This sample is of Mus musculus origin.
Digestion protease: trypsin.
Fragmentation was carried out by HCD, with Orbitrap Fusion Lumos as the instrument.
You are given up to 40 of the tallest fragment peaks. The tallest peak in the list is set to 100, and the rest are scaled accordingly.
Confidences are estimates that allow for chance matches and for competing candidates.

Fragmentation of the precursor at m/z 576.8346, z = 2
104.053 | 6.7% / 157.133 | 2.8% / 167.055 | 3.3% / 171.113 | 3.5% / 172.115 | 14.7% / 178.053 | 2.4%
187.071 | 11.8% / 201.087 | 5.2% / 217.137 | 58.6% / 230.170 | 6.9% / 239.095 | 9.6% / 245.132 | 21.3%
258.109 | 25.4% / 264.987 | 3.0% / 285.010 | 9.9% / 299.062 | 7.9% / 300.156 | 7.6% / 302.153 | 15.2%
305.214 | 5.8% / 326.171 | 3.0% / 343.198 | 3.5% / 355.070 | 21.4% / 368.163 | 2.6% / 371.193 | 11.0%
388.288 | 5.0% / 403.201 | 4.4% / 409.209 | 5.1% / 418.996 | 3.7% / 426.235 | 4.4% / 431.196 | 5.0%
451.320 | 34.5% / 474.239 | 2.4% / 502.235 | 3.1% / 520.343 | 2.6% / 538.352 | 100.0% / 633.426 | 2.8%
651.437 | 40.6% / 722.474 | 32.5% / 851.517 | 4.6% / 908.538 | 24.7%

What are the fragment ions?
ion	m/z
y1 +K(+304.21)	451.320
y2 +S	538.352
y3 +L	651.437
y4 +A	722.474
y5 +E	851.517
y6 +G	908.538
b2 +ML	245.132
b3 +G	302.153
b4 +E	431.196
b5 +A	502.235
y2-H2O	520.343
y3-H2O	633.426
a2	217.137
a4	403.201
a5	474.239
int(LG)	171.113
int(GE)	187.071
int(EA)	201.087
int(GEA)	258.109
int(LGE)	300.156
int(LGEA)	371.193
immonium M	104.053
whole tag	305.214

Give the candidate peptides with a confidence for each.
MLGEALSK(+304.21) (prob. 99%)

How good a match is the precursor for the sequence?
With a calculated m/z of 576.8345, the error comes to +0.1 ppm.